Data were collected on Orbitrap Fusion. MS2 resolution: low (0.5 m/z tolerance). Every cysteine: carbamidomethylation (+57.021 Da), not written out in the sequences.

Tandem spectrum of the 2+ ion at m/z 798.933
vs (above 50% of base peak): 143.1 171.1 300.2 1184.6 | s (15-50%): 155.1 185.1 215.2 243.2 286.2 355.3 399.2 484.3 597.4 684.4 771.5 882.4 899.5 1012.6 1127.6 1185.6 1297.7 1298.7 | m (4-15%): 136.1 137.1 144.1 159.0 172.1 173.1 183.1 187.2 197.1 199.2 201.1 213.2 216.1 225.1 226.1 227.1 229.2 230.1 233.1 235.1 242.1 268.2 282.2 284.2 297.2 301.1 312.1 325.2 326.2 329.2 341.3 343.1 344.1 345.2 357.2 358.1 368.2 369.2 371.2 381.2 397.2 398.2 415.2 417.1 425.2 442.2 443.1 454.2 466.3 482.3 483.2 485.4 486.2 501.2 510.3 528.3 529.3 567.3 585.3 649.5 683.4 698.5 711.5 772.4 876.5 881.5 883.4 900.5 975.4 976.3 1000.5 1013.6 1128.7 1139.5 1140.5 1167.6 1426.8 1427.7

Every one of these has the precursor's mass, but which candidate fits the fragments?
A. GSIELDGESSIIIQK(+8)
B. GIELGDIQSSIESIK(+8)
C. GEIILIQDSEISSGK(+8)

The answer is B.

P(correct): 99%
Labelled peaks:
137.1,y1-H2O
143.1,a2
155.1,y1
171.1,b2
268.2,y2
282.2,b3-H2O
300.2,b3
355.3,y3
442.2,a5
466.3,y4-H2O
484.3,y4
485.4,y4 isotope
567.3,b6-H2O
585.3,b6
597.4,y5
649.5,y12++
684.4,y6
698.5,b7
771.5,y7
772.4,y7 isotope
881.5,y8-H2O
882.4,y8-NH3
883.4,y8-NH3 isotope
899.5,y8
900.5,y8 isotope
1000.5,b10
1012.6,y9
1013.6,y9 isotope
1127.6,y10
1128.7,y10 isotope
1167.6,y11-NH3
1184.6,y11
1185.6,y11 isotope
1297.7,y12
1298.7,y12 isotope
1426.8,y13
1427.7,y13 isotope